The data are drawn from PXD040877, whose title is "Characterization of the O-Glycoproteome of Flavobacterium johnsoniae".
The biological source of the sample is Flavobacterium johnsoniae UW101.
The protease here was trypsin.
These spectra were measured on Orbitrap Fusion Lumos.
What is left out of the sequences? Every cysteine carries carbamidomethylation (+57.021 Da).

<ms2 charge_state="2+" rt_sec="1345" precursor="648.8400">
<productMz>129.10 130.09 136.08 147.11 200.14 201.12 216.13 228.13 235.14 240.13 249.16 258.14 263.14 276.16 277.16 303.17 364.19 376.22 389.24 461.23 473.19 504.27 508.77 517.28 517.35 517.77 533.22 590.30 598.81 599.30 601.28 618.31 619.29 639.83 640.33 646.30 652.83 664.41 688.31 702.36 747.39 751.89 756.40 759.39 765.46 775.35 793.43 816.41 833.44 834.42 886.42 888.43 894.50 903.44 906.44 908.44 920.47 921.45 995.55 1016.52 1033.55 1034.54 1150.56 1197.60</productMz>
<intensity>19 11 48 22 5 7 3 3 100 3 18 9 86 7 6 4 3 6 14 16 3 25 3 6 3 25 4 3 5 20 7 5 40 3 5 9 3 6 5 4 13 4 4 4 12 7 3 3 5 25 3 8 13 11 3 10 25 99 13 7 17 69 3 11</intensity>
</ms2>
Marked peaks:
- y1 +K, 147.11
- y2 +E, 276.16
- y3 +L, 389.24
- y4 +D, 504.27
- y5 +N(+0.98), 619.29
- y6 +K, 747.39
- y7 +S, 834.42
- y8 +S, 921.45
- y8(2+), 461.23
- y9 +I, 1034.54
- y9(2+), 517.77
- y10 +Y, 1197.60
- y10(2+), 599.30
- b2 +VY, 263.14
- b3 +I, 376.22
- b8, 908.44
- b10 +LE, 1150.56
- y1-H2O, 129.10
- y1-NH3, 130.09
- y2-H2O, 258.14
- y5-H2O, 601.28
- y7-H2O, 816.41
- y8-H2O, 903.44
- y9-H2O, 1016.52
- y9-H2O(2+), 508.77
- y10-H2O(2+), 590.30
- a2, 235.14
- p-H2O(2+), 639.83
- internal IS, 201.12
- internal SK, 216.13
- internal YI-CO, 249.16
- internal YI, 277.16
- internal SSK, 303.17
- internal YIS, 364.19
- internal N(+0.98)DLE, 473.19
- Imm-Y, 136.08
- p-H2O(2+) M+1, 640.33
Top hit: VYISSKN(+0.98)DLEK
How sure: confident, 99%
Close rivals: none close
PTMs: deamidation on N7; Chemical formula: C57H93N13O21; Calculated monoisotopic mass: 1295.6609 Da; Mass error: +3.5 ppm; Matched intensity: 81%; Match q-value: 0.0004; Protein match: Secretion system C-terminal sorting domain-containing protein (Fjoh_0547, A5FMH8); Position in protein: 52-62; Protein's organism: Flavobacterium johnsoniae; Observed mass: 1295.665 Da